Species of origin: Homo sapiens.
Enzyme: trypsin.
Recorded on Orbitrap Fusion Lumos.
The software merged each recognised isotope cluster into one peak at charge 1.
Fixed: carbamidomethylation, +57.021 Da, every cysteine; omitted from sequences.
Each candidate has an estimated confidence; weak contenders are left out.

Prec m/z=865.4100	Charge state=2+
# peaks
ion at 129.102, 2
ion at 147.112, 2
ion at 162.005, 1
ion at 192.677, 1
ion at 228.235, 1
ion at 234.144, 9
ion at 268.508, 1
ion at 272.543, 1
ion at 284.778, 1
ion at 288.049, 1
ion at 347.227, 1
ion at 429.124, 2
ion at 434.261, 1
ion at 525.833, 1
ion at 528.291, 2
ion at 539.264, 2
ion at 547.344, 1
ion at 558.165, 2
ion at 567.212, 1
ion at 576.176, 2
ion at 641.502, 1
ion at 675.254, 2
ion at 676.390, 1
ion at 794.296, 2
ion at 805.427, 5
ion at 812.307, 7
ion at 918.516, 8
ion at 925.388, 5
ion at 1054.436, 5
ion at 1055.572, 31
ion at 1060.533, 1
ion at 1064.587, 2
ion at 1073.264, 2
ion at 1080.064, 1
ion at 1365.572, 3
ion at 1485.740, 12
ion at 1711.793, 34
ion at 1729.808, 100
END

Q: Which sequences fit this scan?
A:
- EDSDEVHLEELSLSK, 99%

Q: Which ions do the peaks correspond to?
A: 129.102 y1-H2O, 147.112 y1, 234.144 y2, 347.227 y3, 429.124 b4-H2O, 434.261 y4, 528.291 y9 2+, 547.344 y5, 558.165 b5-H2O, 576.176 b5, 675.254 b6, 676.390 y6, 794.296 b7-H2O, 805.427 y7, 812.307 b7, 918.516 y8, 925.388 b8, 1054.436 b9, 1055.572 y9, 1365.572 b12-H2O, 1485.740 y13, 1729.808 p

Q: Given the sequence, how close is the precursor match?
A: Using the theoretical m/z of 865.4100, one obtains an error of 0.0 ppm.

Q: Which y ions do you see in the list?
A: y1, y2, y3, y4, y5, y6, y7, y8, y9 and y13.

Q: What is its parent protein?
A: Lymphocyte-specific protein 1 (LSP1, P33241), residues 128 to 142.

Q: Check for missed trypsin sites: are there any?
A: Missed cleavages: none.